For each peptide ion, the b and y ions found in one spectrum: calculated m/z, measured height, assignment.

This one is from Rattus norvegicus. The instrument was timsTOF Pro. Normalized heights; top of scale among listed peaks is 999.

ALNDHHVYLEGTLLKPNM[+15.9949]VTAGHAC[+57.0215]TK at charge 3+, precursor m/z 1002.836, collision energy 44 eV
408.191 495 y3
673.309 686 y6
688.316 469 b6
715.848 808 y13²⁺
732.367 521 b13²⁺
744.346 452 y7
787.385 226 b7
788.910 391 b14²⁺
845.393 460 y8
852.957 999 b15²⁺
1192.575 174 b10
1196.110 625 b22²⁺
1302.593 78 y12

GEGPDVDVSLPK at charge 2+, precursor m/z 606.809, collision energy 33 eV
244.166 559 y2
341.146 434 b4
357.250 496 y3
444.282 999 y4
543.350 149 y5
555.241 620 b6
658.377 974 y6
757.445 366 y7
769.336 354 b8
856.368 68 b9
872.472 261 y8
969.452 261 b10
969.525 428 y9
1026.547 279 y10

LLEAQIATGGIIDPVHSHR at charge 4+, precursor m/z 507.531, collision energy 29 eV
227.175 742 b2
366.699 866 y6²⁺
399.210 601 y3
424.212 999 y7²⁺
427.255 327 b4
536.269 451 y4
537.296 946 y9²⁺
555.314 981 b5
565.807 601 y10²⁺
594.318 866 y11²⁺
644.841 893 y12²⁺
668.398 566 b6
680.360 592 y13²⁺
732.390 371 y6
847.417 203 y7
960.501 681 y8

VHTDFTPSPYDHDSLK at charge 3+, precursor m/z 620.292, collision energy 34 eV
351.166 657 b6²⁺
453.209 79 b4
487.733 605 y8²⁺
579.775 815 y10²⁺
599.315 631 y5
600.278 543 b5
630.299 762 y11²⁺
701.325 999 b6
714.342 447 y6
811.870 543 y14²⁺
877.405 272 y7
885.410 491 b8
974.458 342 y8
1158.543 473 y10
1259.590 368 y11
1260.553 307 b11

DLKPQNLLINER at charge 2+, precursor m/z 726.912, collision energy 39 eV
357.213 397 b3
418.204 576 y3
531.289 522 y4
582.325 476 b5
644.373 913 y5
696.367 265 b6
757.457 582 y6
809.452 357 b7
871.500 681 y7
999.558 370 y8
1096.611 999 y9
1224.706 278 y10

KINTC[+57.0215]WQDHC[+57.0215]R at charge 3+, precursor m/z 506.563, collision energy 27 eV
242.186 721 b2
294.121 999 y4²⁺
356.229 625 b3
472.209 669 y3
531.206 573 y7²⁺
581.729 747 y8²⁺
587.235 956 y4
592.269 573 b9²⁺
617.308 487 b5
638.751 434 y9²⁺
695.293 556 y10²⁺
715.294 339 y5
901.373 990 y6
1061.404 365 y7
1276.495 434 y9

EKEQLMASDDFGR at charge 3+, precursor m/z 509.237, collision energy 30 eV
258.145 123 b2
379.209 368 y3
387.187 70 b3
494.236 160 y4
515.246 268 b4
609.263 507 y5
628.330 386 b5
696.295 636 y6
759.371 122 b6
767.332 999 y7
830.408 99 b7
898.372 108 y8
1011.456 40 y9
1147.494 71 b10

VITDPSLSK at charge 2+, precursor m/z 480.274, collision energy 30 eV
347.229 276 y3
434.261 134 y4
531.314 589 y5
613.319 203 b6
646.341 374 y6
747.388 999 y7
813.435 166 b8
860.472 305 y8

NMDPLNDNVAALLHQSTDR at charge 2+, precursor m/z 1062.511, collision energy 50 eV
606.284 203 y5
685.297 440 b6
743.343 999 y6
856.427 762 y7
914.367 914 b8
969.511 880 y8
1013.436 390 b9
1040.548 779 y9
1111.585 169 y10
1210.654 999 y11
1268.594 610 b12
1324.697 762 y12
1553.767 593 y14

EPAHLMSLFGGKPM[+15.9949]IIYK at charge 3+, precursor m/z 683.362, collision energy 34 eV
511.789 683 y9²⁺
548.283 162 b5
585.323 639 y10²⁺
679.323 543 b6
683.353 999 b13²⁺
683.380 595 y5
750.901 727 y13²⁺
780.432 455 y6
807.443 742 y14²⁺
879.439 338 b8
908.527 375 y7
965.549 176 y8
1022.570 551 y9
1026.508 463 b9
1169.639 316 y10

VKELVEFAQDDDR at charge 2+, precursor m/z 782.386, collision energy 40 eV
228.171 663 b2
290.146 478 y2
357.213 392 b3
470.297 378 b4
569.366 464 b5
698.408 571 b6
719.295 364 y6
866.364 999 y7
916.514 414 b8
995.406 378 y8
1094.475 442 y9
1274.626 64 b11
1336.602 492 y11